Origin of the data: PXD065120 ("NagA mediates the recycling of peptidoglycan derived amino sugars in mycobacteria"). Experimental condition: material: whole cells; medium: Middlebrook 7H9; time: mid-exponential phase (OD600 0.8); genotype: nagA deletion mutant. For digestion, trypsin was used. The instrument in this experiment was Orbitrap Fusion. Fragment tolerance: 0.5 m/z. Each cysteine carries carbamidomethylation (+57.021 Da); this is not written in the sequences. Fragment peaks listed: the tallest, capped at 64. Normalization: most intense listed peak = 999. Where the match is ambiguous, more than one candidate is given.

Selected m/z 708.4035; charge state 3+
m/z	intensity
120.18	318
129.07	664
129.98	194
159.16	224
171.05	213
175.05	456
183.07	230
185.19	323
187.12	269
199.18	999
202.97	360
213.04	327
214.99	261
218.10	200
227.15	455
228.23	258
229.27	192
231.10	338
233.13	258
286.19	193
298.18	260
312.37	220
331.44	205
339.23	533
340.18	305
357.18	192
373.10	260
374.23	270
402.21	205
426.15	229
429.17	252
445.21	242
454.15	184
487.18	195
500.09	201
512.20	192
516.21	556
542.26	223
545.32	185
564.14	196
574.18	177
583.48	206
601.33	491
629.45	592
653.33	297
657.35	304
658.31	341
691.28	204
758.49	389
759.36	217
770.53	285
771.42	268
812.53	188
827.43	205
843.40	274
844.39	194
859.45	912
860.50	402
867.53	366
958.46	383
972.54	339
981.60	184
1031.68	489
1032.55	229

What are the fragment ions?
m/z 218.10: y2
m/z 402.21: y4
m/z 516.21: y5
m/z 758.49: y7
m/z 859.45: y8
m/z 972.54: y9
m/z 827.43: y16++
m/z 227.15: b2
m/z 298.18: b3
m/z 981.60: b10
m/z 129.07: y1-H2O
m/z 199.18: a2
m/z 629.45: y6 or y12++
m/z 759.36: y7 13C
m/z 860.50: y8 13C

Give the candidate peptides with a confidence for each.
LIAGDPLSVDAVITEINALAK (0.99)